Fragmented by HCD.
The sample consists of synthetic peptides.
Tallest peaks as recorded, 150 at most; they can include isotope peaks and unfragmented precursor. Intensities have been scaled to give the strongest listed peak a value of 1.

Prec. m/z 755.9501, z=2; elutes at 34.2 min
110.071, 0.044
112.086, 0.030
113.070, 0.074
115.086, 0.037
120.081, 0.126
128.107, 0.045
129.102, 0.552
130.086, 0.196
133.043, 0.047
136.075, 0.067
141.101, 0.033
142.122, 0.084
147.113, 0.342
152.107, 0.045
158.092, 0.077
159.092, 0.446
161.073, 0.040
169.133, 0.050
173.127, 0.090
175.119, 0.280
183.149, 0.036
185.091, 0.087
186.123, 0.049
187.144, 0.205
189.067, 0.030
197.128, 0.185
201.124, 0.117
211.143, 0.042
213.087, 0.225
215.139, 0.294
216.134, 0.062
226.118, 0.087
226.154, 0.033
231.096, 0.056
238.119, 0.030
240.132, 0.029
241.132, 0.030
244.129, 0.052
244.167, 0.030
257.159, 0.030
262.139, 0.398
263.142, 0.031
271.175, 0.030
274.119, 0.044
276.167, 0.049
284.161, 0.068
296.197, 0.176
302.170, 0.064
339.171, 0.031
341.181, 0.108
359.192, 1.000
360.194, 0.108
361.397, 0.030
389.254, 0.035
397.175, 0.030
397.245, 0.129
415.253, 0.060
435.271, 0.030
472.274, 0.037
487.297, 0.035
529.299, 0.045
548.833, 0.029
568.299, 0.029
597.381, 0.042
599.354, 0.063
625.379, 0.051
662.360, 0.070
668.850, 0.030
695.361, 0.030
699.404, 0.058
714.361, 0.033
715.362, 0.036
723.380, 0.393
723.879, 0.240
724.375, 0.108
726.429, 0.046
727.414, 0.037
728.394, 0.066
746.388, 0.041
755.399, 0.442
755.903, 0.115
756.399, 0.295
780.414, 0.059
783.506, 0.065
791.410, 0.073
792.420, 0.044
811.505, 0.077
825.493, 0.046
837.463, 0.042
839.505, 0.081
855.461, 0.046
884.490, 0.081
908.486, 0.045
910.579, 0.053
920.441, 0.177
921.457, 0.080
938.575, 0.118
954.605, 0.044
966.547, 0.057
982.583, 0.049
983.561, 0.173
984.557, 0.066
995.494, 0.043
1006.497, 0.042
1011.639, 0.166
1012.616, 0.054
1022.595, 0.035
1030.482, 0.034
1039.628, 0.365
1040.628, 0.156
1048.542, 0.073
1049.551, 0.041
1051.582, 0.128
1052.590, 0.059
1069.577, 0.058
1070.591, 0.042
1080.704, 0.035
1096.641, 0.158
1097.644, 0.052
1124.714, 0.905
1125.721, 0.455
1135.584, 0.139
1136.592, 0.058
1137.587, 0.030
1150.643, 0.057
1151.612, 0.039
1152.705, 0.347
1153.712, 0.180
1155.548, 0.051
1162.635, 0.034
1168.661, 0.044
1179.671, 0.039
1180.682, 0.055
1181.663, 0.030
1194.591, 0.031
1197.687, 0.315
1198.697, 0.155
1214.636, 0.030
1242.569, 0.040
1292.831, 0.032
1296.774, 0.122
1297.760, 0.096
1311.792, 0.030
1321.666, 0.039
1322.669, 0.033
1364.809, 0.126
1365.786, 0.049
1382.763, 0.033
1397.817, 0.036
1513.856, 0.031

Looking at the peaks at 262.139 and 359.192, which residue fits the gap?
They sit 97.053 apart, and that matches proline (P) (residue mass 97.053).

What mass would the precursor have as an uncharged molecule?
1509.886 Da, obtained as 2 × (m/z − 1.00728).

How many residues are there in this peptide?
14 residues.

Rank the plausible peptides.
LTVTIVRAQGLPDK [99%]

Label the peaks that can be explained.
y1 at 147.113; y2 at 262.139; y3 at 359.192; y4 at 472.274; y5 at 529.299; y7 at 728.394; y8 at 884.490; y9 at 983.561; y10 at 1096.641; y10²⁺ at 548.833; y11 at 1197.687; y11²⁺ at 599.354; y12 at 1296.774; y13 at 1397.817; y13²⁺ at 699.404; b2 at 215.139; b4 at 415.253; b7 at 783.506; b9 at 982.583; b10 at 1039.628; b11 at 1152.705; b12²⁺ at 625.379; b13 at 1364.809; y1-H2O at 129.102; y1-NH3 at 130.086; y2-H2O at 244.129; y3-H2O at 341.181; y9-NH3 at 966.547; y11-H2O at 1179.671; y11-NH3 at 1180.682; b2-H2O at 197.128; b3-H2O at 296.197; b4-H2O at 397.245; b10-NH3 at 1022.595; a2 at 187.144; a9 at 954.605; a11 at 1124.714; internal-TV-CO at 173.127; internal-LP-CO at 183.149; internal-PD-CO at 185.091; internal-TV at 201.124; internal-LP at 211.143; internal-PD at 213.087; internal-TVT-H2O at 284.161; internal-TVT at 302.170; R-NH3 immonium at 112.086; y2 13C at 263.142; y3 13C at 360.194; y9 13C at 984.557; b10 13C at 1040.628; y10 13C at 1097.644; a11 13C at 1125.721; b11 13C at 1153.712; y11 13C at 1198.697

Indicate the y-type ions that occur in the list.
y1, y2, y3, y4, y5, y7, y8, y9, y10, y11, y12 and y13.

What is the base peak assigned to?
The ion y3 accounts for m/z 359.192: the last 3 residues (PDK), charge 1+.

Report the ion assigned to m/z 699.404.
Peak m/z 699.404 -> y13²⁺: the last 13 residues (TVTIVRAQGLPDK), charge 2+.

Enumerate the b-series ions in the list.
b2, b4, b7, b9, b10, b11, b12 and b13.